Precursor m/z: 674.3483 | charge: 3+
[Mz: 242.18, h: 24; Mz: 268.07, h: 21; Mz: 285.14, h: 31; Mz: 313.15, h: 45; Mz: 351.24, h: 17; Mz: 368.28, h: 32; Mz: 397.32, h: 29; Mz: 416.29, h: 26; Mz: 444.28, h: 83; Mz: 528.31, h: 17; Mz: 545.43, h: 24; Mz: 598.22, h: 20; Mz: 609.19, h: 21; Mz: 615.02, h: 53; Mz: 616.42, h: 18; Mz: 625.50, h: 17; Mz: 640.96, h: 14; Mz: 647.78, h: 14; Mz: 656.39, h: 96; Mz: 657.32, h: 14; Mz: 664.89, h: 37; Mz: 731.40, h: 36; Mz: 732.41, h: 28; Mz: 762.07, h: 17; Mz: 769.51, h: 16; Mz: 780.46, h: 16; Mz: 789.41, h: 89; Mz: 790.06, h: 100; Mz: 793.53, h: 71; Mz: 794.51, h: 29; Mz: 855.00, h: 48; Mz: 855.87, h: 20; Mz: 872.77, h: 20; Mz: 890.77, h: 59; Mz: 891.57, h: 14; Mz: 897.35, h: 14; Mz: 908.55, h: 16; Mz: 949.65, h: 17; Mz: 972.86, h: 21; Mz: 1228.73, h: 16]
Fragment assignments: {"y5": 625.50, "y7 +PA": 793.53, "y7^2+": 397.32, "y8 +D": 908.55, "y14^2+": 789.41, "y15^2+ +M": 855.00, "y16^2+ +A": 890.77, "b3 +AGL": 242.18, "b4 +A": 313.15, "b5 +M": 444.28, "b7 +PD": 656.39, "b8 +L": 769.51, "b12": 1228.73, "b12^2+": 615.02, "y14-18^2+": 780.46, "a5": 416.29, "b7 M+1": 657.32, "y7 M+1": 794.51}
Best match: AGLAMPDLKDTDPATIYTK (confidence 0.99)
Mods: none
Calculated monoisotopic mass: 2020.0187 Da
Precursor mass error: +2.2 ppm
Share of listed intensity explained: 57%
Measured neutral mass: 2020.023 Da
Residues whose order the peaks leave open: A1-L3, P6-D7, K9-T11, P13-A14, T15-K19

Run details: The sample under study is from Cutibacterium granulosum DSM 20700. The digestion used trypsin. MS/MS on Orbitrap Fusion Lumos, fragmentation by CID. Expect fragment mass errors of up to 0.5 m/z.